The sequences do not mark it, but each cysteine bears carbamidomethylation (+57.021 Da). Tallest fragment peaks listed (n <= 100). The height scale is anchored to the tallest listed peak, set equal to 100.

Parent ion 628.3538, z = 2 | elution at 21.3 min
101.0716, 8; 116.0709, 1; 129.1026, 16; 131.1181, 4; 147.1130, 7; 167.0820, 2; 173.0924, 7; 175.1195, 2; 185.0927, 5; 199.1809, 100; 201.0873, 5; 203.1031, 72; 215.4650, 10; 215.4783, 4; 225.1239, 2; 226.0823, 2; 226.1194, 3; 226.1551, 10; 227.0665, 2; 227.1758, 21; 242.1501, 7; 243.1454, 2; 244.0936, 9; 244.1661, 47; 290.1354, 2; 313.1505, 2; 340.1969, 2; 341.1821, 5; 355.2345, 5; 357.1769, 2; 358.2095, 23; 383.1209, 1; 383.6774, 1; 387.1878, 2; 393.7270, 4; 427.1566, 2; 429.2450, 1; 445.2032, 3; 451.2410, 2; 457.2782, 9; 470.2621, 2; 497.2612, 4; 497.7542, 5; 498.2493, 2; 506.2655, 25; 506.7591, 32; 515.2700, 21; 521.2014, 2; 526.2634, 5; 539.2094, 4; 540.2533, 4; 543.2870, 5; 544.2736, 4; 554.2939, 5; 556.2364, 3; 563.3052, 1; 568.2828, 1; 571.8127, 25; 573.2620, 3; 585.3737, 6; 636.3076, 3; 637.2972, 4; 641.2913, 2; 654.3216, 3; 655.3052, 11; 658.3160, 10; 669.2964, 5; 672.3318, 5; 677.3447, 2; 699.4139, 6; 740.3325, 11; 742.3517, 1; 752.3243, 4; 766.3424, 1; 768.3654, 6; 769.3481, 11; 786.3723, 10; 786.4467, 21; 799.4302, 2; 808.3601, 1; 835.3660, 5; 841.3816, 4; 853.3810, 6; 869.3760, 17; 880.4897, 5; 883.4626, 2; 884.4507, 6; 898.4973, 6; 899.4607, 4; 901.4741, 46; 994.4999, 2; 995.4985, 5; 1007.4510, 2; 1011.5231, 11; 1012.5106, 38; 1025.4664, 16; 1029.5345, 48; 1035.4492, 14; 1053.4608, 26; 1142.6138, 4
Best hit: IIQDSNKVNPK
Confidence: 0.99
Next best: none
Modifications: none
Molecular formula: C54H94N16O18
Calculated monoisotopic mass: 1254.6932 Da
Precursor error: -0.1 ppm
Intensity explained: 61%
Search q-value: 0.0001
Protein: Dedicator of cytokinesis protein 10 (DOCK10, Q96BY6)
Residues: 1928-1938
Protein's organism: Homo sapiens
Neutral mass: 1254.693 Da
Fragment matches:
m/z 101.0716: imm. Q
m/z 129.1026: y1-H2O
m/z 147.1130: y1
m/z 199.1809: a2
m/z 226.1551: y2-H2O
m/z 227.1758: b2
m/z 242.1501: int IQ
m/z 243.1454: int NK
m/z 244.0936: int QD
m/z 244.1661: y2
m/z 340.1969: y3-H2O
m/z 341.1821: y3-NH3
m/z 355.2345: b3
m/z 357.1769: int IQD
m/z 358.2095: y3
m/z 393.7270: y7++
m/z 429.2450: int SNKV
m/z 445.2032: int DSNK
m/z 451.2410: y8++
m/z 457.2782: y4
m/z 470.2621: b4
m/z 506.2655: y9-H2O++
m/z 506.7591: y9-NH3++
m/z 515.2700: y9++
m/z 563.3052: y10-NH3++
m/z 571.8127: y10++
m/z 585.3737: y5
m/z 699.4139: y6
m/z 786.4467: y7
m/z 799.4302: b7
m/z 880.4897: b8-H2O
m/z 883.4626: y8-H2O
m/z 884.4507: y8-NH3
m/z 898.4973: b8
m/z 901.4741: y8
m/z 1011.5231: y9-H2O
m/z 1012.5106: y9-NH3
m/z 1029.5345: y9
m/z 1142.6138: y10

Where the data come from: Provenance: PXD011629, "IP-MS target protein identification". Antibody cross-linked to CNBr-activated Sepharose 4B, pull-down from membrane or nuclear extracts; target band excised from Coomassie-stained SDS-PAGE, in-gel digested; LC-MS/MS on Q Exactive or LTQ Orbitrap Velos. Experimental condition: material: SDS-PAGE gel band of immunoprecipitate; treatment: immunoprecipitation with monoclonal antibody; extract: antibody pull-down, in-gel digest. Cleavage enzyme: trypsin. The fragmentation method was HCD.